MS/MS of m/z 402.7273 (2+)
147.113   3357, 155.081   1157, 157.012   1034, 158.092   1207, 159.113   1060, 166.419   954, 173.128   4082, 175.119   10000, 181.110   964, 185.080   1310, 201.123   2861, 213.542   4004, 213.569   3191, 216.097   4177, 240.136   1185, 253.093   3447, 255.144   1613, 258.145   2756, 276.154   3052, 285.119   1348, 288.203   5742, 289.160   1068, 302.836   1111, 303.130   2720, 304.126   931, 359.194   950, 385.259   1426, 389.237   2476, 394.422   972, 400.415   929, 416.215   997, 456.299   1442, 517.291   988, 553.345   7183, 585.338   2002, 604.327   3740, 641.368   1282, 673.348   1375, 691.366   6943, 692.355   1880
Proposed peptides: {"LSSQIEK": "99%"}
Modifications: none
Chemical formula: C34H61N9O13
Theoretical neutral mass: 803.4389 Da
Precursor error: +1.4 ppm
Bond coverage: 6 of 6
Protein's organism: Homo sapiens
Neutral mass: 803.440 Da
Peak identities: 147.113 (y1) | 173.128 (a2) | 201.123 (b2) | 258.145 (y2-H2O) | 276.154 (y2) | 285.119 (internal SSQ-H2O) | 303.130 (internal SSQ) | 389.237 (y3) | 416.215 (b4) | 517.291 (y4) | 604.327 (y5) | 673.348 (y6-H2O) | 691.366 (y6)

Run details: The specimen is from Homo sapiens. Sample details: strain: A549; material: cells; extract: streptavidin pull-down of biotinylated proteins. Protease for the digest: trypsin. MS/MS on Q Exactive HF, fragmentation by HCD.